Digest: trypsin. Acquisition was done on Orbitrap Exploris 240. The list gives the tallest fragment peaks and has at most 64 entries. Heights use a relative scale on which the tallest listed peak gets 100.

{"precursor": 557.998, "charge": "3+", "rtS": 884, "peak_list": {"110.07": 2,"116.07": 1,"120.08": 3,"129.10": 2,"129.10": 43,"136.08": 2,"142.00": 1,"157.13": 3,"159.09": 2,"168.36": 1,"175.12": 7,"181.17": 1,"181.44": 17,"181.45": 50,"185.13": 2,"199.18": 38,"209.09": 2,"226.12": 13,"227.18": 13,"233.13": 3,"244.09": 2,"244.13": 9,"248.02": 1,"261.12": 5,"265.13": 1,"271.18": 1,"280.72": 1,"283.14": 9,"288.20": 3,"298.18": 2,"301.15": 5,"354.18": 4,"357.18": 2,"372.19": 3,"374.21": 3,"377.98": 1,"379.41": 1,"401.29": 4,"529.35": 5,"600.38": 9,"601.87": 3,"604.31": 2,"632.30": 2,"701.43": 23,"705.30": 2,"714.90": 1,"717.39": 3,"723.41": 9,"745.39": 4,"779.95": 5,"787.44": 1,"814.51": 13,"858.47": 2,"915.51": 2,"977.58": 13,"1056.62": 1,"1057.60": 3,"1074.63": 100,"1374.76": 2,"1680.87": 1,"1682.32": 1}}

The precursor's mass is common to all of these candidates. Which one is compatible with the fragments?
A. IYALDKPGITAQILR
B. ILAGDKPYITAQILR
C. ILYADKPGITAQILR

Final answer: B, ILAGDKPYITAQILR. Looking at matched b and y ions, we get 9 for A, 15 for B and 11 for C.

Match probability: 99%
Peak annotations:
- Imm-Y, 136.08
- int LA-CO, 157.13
- y1, 175.12
- int LA, 185.13
- a2, 199.18
- b2, 227.18
- int PY-CO, 233.13
- int AGD, 244.09
- int DK, 244.13
- int PY, 261.12
- y2-NH3, 271.18
- y2, 288.20
- int GDK, 301.15
- int LAGD, 357.18
- int AGDK, 372.19
- int PYI, 374.21
- y3, 401.29
- y4, 529.35
- y5, 600.38
- y10^2, 601.87
- y6, 701.43
- y13^2, 723.41
- y14^2, 779.95
- y7, 814.51
- b8, 858.47
- y8, 977.58
- y9-H2O, 1056.62
- y9-NH3, 1057.60
- y9, 1074.63
- y12, 1374.76